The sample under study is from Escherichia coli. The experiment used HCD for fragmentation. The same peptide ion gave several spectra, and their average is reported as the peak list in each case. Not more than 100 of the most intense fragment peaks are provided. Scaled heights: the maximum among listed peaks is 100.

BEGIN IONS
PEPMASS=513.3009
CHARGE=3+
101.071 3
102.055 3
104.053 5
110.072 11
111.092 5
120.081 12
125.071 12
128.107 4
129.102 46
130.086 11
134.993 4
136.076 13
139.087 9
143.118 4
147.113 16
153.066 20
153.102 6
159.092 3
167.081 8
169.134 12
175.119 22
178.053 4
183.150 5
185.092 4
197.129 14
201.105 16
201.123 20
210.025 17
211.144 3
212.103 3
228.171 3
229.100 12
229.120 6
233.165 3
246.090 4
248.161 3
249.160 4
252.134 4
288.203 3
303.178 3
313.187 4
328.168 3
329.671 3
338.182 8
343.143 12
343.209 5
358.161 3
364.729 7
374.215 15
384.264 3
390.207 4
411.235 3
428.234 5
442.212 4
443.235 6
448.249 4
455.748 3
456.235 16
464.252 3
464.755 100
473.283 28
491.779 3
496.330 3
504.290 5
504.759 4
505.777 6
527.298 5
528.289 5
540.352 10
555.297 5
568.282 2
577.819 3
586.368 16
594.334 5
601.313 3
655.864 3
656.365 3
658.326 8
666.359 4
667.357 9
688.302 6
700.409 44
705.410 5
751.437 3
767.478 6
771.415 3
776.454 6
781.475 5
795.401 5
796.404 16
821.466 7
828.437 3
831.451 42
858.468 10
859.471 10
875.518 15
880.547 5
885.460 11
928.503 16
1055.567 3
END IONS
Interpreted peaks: {"147.113": "y1 +K", "464.252": "y4 +M[+15.9949]GI", "601.313": "y5 +H", "658.326": "y6 +G", "329.671": "y6^2+", "771.415": "y7 +L", "828.437": "y8 +G", "885.460": "y9 +G", "443.235": "y9^2+", "1055.567": "y11 +GI", "528.289": "y11^2+", "577.819": "y12^2+ +V", "655.864": "y14^2+ +GV", "705.410": "y15^2+ +V", "228.171": "b2 +KV", "384.264": "b4 +GV", "540.352": "b6 +VG", "767.478": "b9 +IGG", "880.547": "b10 +L", "129.102": "y1-18", "130.086": "y1-17", "594.334": "y6-64", "821.466": "y9-64", "411.235": "y9-64^2+", "211.144": "b2-17", "233.165": "b5-18^2+", "104.053": "M immonium", "110.072": "H immonium", "656.365": "y14^2+ isotope"}
Peptide: KVGVVGIGGLGHM[+15.9949]GIK
Confidence: highly likely, 90%
PTMs: oxidation on M13
Elemental formula: C68H120N20O18S
Calculated monoisotopic mass: 1536.8810 Da
Intensity explained: 22%
Protein match: Aldehyde reductase YahK (yahK, P75691)
Position in protein: 177-192
Residues the ladder does not order: G3-V4, M13-I15